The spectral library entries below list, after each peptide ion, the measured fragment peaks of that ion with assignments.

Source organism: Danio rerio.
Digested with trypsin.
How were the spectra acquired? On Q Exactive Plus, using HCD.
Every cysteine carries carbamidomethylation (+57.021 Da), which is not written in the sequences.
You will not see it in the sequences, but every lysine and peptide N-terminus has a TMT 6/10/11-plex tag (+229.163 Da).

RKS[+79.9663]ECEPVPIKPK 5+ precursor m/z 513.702
1. 169.133 [3.2]
2. 183.149 [3.3]
3. 216.682 [4.7]
4. 216.691 [2.9]
5. 230.169 [7.3] [tag ion]
6. 237.167 [2.7] [y(2)(2+)]
7. 239.182 [3.3]
8. 271.521 [3.1]
9. 314.535 [7.0]
10. 358.548 [2.7]
11. 376.273 [3.3] [y(1)]
12. 386.260 [2.9]
13. 391.540 [2.8]
14. 400.537 [3.2] [b(5)(3+)]
15. 401.561 [5.9]
16. 406.778 [5.8] [b(3)-H3PO4(2+)]
17. 410.893 [11.0]
18. 413.215 [4.2]
19. 415.796 [14.2] [y(3)(2+)]
20. 416.895 [5.9]
21. 434.219 [5.7]
22. 434.553 [6.0]
23. 443.216 [3.4]
24. 443.243 [23.1]
25. 443.550 [20.9] [b(6)(3+)]
26. 449.246 [6.0]
27. 466.933 [3.4]
28. 467.270 [5.3]
29. 472.336 [6.1] [y(4)(2+)]
30. 473.328 [17.4] [y(2)]
31. 475.567 [4.1]
32. 475.902 [18.3] [b(7)(3+)]
33. 476.264 [3.4]
34. 494.104 [3.1] [precursor-H3PO4(5+)]
35. 494.305 [6.6] [precursor-H3PO4(5+)+i]
36. 494.506 [3.4] [precursor-H3PO4(5+)+2i]
37. 494.706 [2.5] [precursor-H3PO4(5+)+3i]
38. 497.706 [4.5]
39. 498.108 [2.6]
40. 498.307 [3.1]
41. 499.594 [9.5]
42. 508.922 [2.7] [b(8)(3+)]
43. 509.258 [3.4] [b(8)(3+)+i]
44. 510.099 [3.0] [precursor-H2O(5+)]
45. 520.287 [2.7] [b(4)(2+)]
46. 520.364 [10.1]
47. 520.864 [100.0] [y(5)(2+)]
48. 568.400 [4.5] [int PIK]
49. 570.392 [2.3] [y(6)(2+)]
50. 578.348 [3.8]
51. 578.601 [2.3]
52. 601.839 [3.5]
53. 615.834 [5.6] [b(6)-H3PO4(2+)]
54. 618.923 [8.2] [y(7)(2+)]
55. 623.284 [2.5]
56. 664.824 [9.5] [b(6)(2+)]
57. 700.400 [2.7]
58. 713.353 [2.7] [b(7)(2+)]
59. 713.896 [3.0] [b(8)-H3PO4(2+)]
60. 762.883 [3.1] [b(8)(2+)]
61. 883.600 [2.8]
62. 884.600 [3.2]
63. 886.602 [3.1]
64. 1801.273 [2.6]
Estimated confidence: 99%

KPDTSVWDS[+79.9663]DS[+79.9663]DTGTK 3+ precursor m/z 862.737
1. 159.092 [12.0] [immonium W]
2. 176.160 [5.0]
3. 230.170 [31.6] [tag ion]
4. 248.181 [6.2]
5. 280.220 [12.4]
6. 294.217 [18.9] [b(1)(2+)]
7. 376.275 [23.1] [y(1)]
8. 399.756 [6.1]
9. 400.257 [75.5] [b(3)(2+)]
10. 450.780 [6.4] [b(4)(2+)]
11. 477.323 [10.9] [y(2)]
12. 480.299 [6.1]
13. 485.291 [4.2] [b(5)-H2O(2+)]
14. 493.796 [3.9]
15. 494.297 [31.6] [b(5)(2+)]
16. 529.833 [21.7]
17. 534.344 [28.8] [y(3)]
18. 534.825 [6.4] [b(6)-H2O(2+)]
19. 543.330 [4.7]
20. 543.831 [42.9] [b(6)(2+)]
21. 559.761 [4.9]
22. 587.427 [25.8] [b(1)]
23. 622.873 [7.0]
24. 635.391 [31.2] [y(4)]
25. 636.870 [18.2] [b(7)(2+)]
26. 652.801 [5.5]
27. 693.881 [5.5]
28. 694.384 [40.6] [b(8)(2+)]
29. 728.895 [9.3] [b(9)-H3PO4(2+)]
30. 750.418 [11.1] [y(5)]
31. 782.745 [5.5]
32. 785.410 [4.9]
33. 786.408 [14.8] [b(10)-H3PO4(2+)]
34. 791.415 [23.6]
35. 797.084 [13.9]
36. 797.418 [100.0]
37. 799.506 [7.8] [b(3)]
38. 803.087 [4.1]
39. 803.422 [24.0]
40. 819.442 [11.4] [y(6)-H3PO4]
41. 820.921 [5.7]
42. 824.075 [17.7]
43. 824.245 [4.6]
44. 824.648 [5.5]
45. 829.744 [11.2]
46. 830.077 [64.6] [precursor-H3PO4(3+)]
47. 836.080 [5.0]
48. 838.969 [4.2]
49. 878.431 [9.0]
50. 887.438 [4.2]
51. 917.413 [4.7] [y(6)]
52. 934.467 [6.5] [y(7)-H3PO4]
53. 987.587 [8.1] [b(5)]
54. 1003.487 [8.3]
55. 1058.660 [4.6] [a(6)]
56. 1086.654 [16.3] [b(6)]
57. 1101.463 [8.3] [y(8)-H3PO4]
58. 1116.558 [4.3]
59. 1117.061 [9.0]
60. 1118.525 [9.3]
61. 1216.491 [4.1] [y(9)-H3PO4]
62. 1272.739 [4.5] [b(7)]
63. 1304.592 [4.9]
64. 1591.742 [4.1]
Estimated confidence: 99%

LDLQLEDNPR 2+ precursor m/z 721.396
1. 101.070 [10.2] [immonium Q]
2. 102.054 [8.8] [immonium E]
3. 110.071 [31.3]
4. 112.086 [7.6] [immonium R-NH3]
5. 120.080 [12.8]
6. 136.075 [10.9]
7. 141.101 [10.7]
8. 167.080 [6.9]
9. 169.096 [12.7]
10. 171.111 [7.9]
11. 173.148 [8.1]
12. 175.118 [34.3] [y(1)]
13. 176.158 [7.8]
14. 181.096 [7.4]
15. 199.106 [9.0]
16. 230.168 [100.0] [tag ion]
17. 248.159 [9.9]
18. 248.179 [27.4]
19. 255.143 [39.0] [y(2)-NH3]
20. 272.169 [31.4] [y(2)]
21. 284.121 [8.0]
22. 301.205 [16.8]
23. 303.175 [15.3]
24. 315.257 [14.5] [a(1)]
25. 317.200 [9.8]
26. 325.196 [7.0]
27. 343.251 [22.6] [b(1)]
28. 369.185 [17.8] [y(3)-NH3]
29. 376.273 [40.2]
30. 386.211 [90.9] [y(3)]
31. 398.256 [7.7]
32. 414.288 [9.5]
33. 447.309 [10.3]
34. 458.277 [55.5] [b(2)]
35. 463.303 [16.3]
36. 473.324 [9.1]
37. 501.237 [17.0] [y(4)]
38. 527.373 [7.3]
39. 564.351 [16.0]
40. 571.360 [14.2] [b(3)]
41. 629.314 [7.4]
42. 672.851 [8.8]
43. 688.042 [21.8]
44. 688.376 [8.5]
45. 694.049 [11.9]
46. 694.381 [8.4]
47. 699.419 [25.7] [b(4)]
48. 702.357 [13.8]
49. 703.327 [11.8]
50. 712.885 [7.1]
51. 713.381 [9.1]
52. 743.361 [7.8] [y(6)]
53. 758.689 [7.4]
54. 812.500 [9.7] [b(5)]
55. 823.964 [7.3]
56. 824.466 [11.1]
57. 871.416 [6.7] [y(7)]
58. 941.542 [13.1] [b(6)]
59. 984.502 [31.5] [y(8)]
60. 1056.568 [45.1] [b(7)]
61. 1099.528 [19.0] [y(9)]
62. 1170.612 [15.2] [b(8)]
63. 1283.650 [12.1]
64. 1284.648 [34.7]
Estimated confidence: 99%

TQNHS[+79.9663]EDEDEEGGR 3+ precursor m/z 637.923
1. 110.071 [40.5] [immonium H]
2. 158.092 [4.3] [y(1)-NH3]
3. 175.118 [9.7] [y(1)]
4. 217.104 [4.6]
5. 230.170 [4.1] [tag ion]
6. 272.135 [3.6] [y(3)-NH3]
7. 289.135 [4.1]
8. 289.161 [17.6] [y(3)]
9. 333.181 [17.3]
10. 341.694 [25.6]
11. 355.691 [13.9] [b(4)(2+)]
12. 381.688 [6.5]
13. 390.202 [22.0] [b(5)-H3PO4(2+)]
14. 399.207 [3.8]
15. 418.202 [11.8] [y(4)]
16. 432.213 [5.1]
17. 439.190 [5.2] [b(5)(2+)]
18. 440.726 [9.6]
19. 444.714 [6.2]
20. 446.210 [4.6]
21. 454.724 [12.8] [b(6)-H3PO4(2+)]
22. 459.273 [7.7] [b(2)]
23. 473.327 [3.5]
24. 476.302 [6.0]
25. 502.228 [3.9]
26. 503.723 [14.4]
27. 512.236 [10.3] [b(7)-H3PO4(2+)]
28. 529.233 [3.9] [y(5)-H2O]
29. 539.799 [10.2]
30. 541.299 [5.3]
31. 543.747 [5.3]
32. 545.322 [5.1] [a(3)]
33. 547.246 [18.7] [y(5)]
34. 548.803 [3.9]
35. 561.224 [6.9] [b(7)(2+)]
36. 573.317 [34.3] [b(3)]
37. 588.265 [17.8]
38. 588.775 [13.4]
39. 589.751 [6.1]
40. 589.795 [8.6]
41. 590.289 [8.7]
42. 593.255 [6.0]
43. 593.585 [12.3]
44. 599.258 [19.5]
45. 599.587 [60.1]
46. 604.928 [6.0]
47. 605.262 [100.0] [precursor-H3PO4(3+)]
48. 611.266 [10.9]
49. 621.237 [6.1] [y(11)-H3PO4(2+)]
50. 625.758 [8.6]
51. 631.916 [7.7] [precursor-H2O(3+)]
52. 634.269 [13.2] [b(9)-H3PO4(2+)]
53. 662.271 [9.6] [y(6)]
54. 698.792 [3.6] [b(10)-H3PO4(2+)]
55. 710.373 [3.8] [b(4)]
56. 773.302 [7.1] [y(7)-H2O]
57. 791.314 [16.9] [y(7)]
58. 828.821 [4.4]
59. 906.340 [14.5] [y(8)]
60. 1017.369 [5.0] [y(9)-H2O]
61. 1035.382 [9.0] [y(9)]
62. 1086.388 [4.2]
63. 1104.403 [17.7]
64. 1122.413 [4.3]
Estimated confidence: 99%

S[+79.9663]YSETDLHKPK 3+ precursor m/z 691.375
1. 102.056 [2.6] [immonium E]
2. 110.072 [7.2] [immonium H]
3. 156.124 [1.9]
4. 158.137 [5.8]
5. 159.134 [3.0]
6. 173.151 [2.9]
7. 175.119 [4.0]
8. 175.157 [2.6]
9. 176.161 [9.9]
10. 230.169 [29.2] [tag ion]
11. 248.180 [15.4]
12. 299.191 [5.2]
13. 376.274 [7.4] [y(1)]
14. 397.167 [5.1] [b(1)]
15. 414.237 [2.1]
16. 415.795 [7.9] [y(3)(2+)]
17. 443.791 [1.9]
18. 462.254 [2.1] [b(2)-H3PO4]
19. 473.327 [42.3] [y(2)]
20. 484.324 [7.4] [y(4)(2+)]
21. 522.583 [1.8]
22. 531.915 [3.1]
23. 540.365 [3.4]
24. 540.866 [35.8] [y(5)(2+)]
25. 555.593 [5.2]
26. 564.574 [1.8]
27. 588.250 [3.0]
28. 618.697 [3.0]
29. 633.355 [2.0]
30. 646.855 [1.9]
31. 648.902 [3.1] [y(7)(2+)]
32. 652.371 [2.1]
33. 652.708 [5.2]
34. 657.039 [2.2]
35. 658.373 [11.8]
36. 658.711 [100.0] [precursor-H3PO4(3+)]
37. 664.380 [5.1]
38. 664.714 [48.2]
39. 683.354 [1.9]
40. 685.367 [10.1] [precursor-H2O(3+)]
41. 699.723 [3.2]
42. 723.400 [3.8]
43. 737.406 [2.7]
44. 747.082 [4.9]
45. 751.402 [10.3] [b(9)-H3PO4(2+)]
46. 756.940 [2.7] [y(9)(2+)]
47. 760.407 [3.3]
48. 770.759 [3.9]
49. 800.389 [5.2] [b(9)(2+)]
50. 830.585 [4.4] [y(3)]
51. 838.473 [4.6] [y(10)(2+)]
52. 872.985 [3.0]
53. 893.992 [2.6]
54. 894.403 [10.0] [b(6)-H3PO4]
55. 899.987 [9.2]
56. 908.501 [7.8]
57. 908.999 [20.0]
58. 912.411 [4.9]
59. 917.500 [2.2]
60. 918.006 [4.6]
61. 923.595 [2.4]
62. 957.988 [3.1]
63. 992.378 [6.9] [b(6)]
64. 1162.552 [1.8]
Estimated confidence: 99%